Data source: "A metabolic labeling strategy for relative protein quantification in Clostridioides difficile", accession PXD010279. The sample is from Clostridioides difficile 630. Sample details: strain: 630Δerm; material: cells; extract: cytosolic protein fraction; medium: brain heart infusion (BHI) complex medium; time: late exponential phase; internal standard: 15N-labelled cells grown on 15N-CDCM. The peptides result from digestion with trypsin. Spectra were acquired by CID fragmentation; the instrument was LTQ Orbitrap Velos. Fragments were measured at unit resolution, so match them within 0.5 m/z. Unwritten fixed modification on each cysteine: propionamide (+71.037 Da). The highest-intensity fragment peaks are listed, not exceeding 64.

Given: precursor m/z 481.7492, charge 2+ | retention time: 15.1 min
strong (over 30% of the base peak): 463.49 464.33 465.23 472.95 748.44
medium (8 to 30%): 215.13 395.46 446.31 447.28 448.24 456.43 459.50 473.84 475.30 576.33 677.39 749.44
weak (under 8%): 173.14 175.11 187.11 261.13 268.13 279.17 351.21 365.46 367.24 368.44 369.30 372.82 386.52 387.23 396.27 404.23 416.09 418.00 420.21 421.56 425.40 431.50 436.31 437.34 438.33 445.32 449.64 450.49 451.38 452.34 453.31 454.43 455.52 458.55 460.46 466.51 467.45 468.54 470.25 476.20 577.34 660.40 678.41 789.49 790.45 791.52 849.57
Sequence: ITATTANDR 0.99
Modified residues: none
Formula: C38H67N13O16
Calculated monoisotopic mass: 961.4829 Da
Precursor error: +1.0 ppm
Intensity explained: 38%
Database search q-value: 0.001
Observed mass: 961.484 Da
Peak annotations:
175.11	y1
187.11	a2
215.13	b2
268.13	b3-18
369.30	b4-18
404.23	y3
470.25	b5-18
472.95	precursor-18(2+)
475.30	y4
476.20	y4 M+1
576.33	y5
577.34	y5 M+1
677.39	y6
678.41	y6 M+1
748.44	y7
749.44	y7 M+1